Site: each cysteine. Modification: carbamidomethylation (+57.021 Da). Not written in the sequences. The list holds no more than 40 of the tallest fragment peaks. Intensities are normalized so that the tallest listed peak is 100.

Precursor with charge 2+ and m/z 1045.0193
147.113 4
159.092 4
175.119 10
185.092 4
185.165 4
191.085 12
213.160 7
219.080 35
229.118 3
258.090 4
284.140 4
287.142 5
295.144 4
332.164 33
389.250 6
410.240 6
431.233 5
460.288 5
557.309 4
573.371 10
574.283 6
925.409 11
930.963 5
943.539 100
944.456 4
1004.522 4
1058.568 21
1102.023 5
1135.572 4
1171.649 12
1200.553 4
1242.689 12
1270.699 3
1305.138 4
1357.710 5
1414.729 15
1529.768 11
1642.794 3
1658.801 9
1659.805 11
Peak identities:
175.119 → y1 +R
389.250 → y3 +TL
460.288 → y4 +A
573.371 → y5 +L
943.539 → y8 +PCI
1058.568 → y9 +D
1171.649 → y10 +L
1242.689 → y11 +A
1357.710 → y12 +D
1414.729 → y13 +G
1529.768 → y14 +D
1658.801 → y15 +E
219.080 → b2 +SM
332.164 → b3 +L
431.233 → b4 +V
191.085 → a2
185.165 → LV-CO internal
213.160 → LV internal
229.118 → VE internal
258.090 → PC internal
1659.805 → y15 isotope
Potential peptides: {"SMLVEDGDALDPCILATLR": "secure"}
PTMs: only the fixed ones
Molecular formula: C88H149N23O31S2
Calculated mass: 2088.0231 Da
Mass error: +0.4 ppm
Matched intensity: 79%
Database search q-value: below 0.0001
Protein: Phosphorylase b kinase regulatory subunit (phka2, A0A8C4I745)
Precursor neutral mass: 2088.024 Da

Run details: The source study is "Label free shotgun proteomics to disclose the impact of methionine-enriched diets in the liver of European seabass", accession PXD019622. This one is from Dicentrarchus labrax. Sample details: material: liver; time: 85 days of feeding. Digest: trypsin. Spectra from Q Exactive.